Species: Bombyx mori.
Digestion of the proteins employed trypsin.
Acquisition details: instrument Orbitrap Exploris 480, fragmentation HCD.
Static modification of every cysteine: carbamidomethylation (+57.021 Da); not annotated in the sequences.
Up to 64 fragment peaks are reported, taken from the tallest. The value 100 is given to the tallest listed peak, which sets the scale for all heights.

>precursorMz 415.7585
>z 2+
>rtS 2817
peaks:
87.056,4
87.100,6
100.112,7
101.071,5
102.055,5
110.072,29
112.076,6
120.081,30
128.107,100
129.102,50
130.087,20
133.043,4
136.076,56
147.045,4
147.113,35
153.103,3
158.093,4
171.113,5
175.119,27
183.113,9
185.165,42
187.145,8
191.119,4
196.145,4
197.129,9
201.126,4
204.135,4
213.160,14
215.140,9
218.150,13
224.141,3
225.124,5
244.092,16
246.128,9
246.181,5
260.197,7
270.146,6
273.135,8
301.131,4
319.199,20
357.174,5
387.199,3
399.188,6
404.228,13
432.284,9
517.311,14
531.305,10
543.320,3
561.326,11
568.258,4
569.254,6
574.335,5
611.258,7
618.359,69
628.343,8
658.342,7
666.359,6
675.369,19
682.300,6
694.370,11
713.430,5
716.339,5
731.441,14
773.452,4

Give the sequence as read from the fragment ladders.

For the precursor at m/z 415.7585 in charge state 2+, the neutral mass is 829.502 Da.

y fragments, read from the C-terminus, starting with one water and one proton (19.018):
y1 175.119: +156.101 = R
y3 404.228: +229.109 = possibly Q + T (order not shown)
y4 517.311: +113.083 = L/I
y5 618.359: +101.048 = T
y6 731.441: +113.082 = L/I
From the last y ion to the whole peptide (MH+): 99.07 = V

So far the sequence reads VLTL<229.109>R, with masses in place of the unread parts. Read L as L or I.

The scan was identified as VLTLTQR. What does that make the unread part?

TQ weighs 229.106, for the gap of 229.109.
Whole peptide: calculated 829.502 Da, measured 829.502.

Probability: 0.99
Fragment ions: 175.119 = y1; 404.228 = y3; 517.311 = y4; 618.359 = y5; 731.441 = y6; 213.160 = b2; 158.093 = y1-17; 387.199 = y3-17; 713.430 = y6-18; 185.165 = a2; 101.071 = imm. Q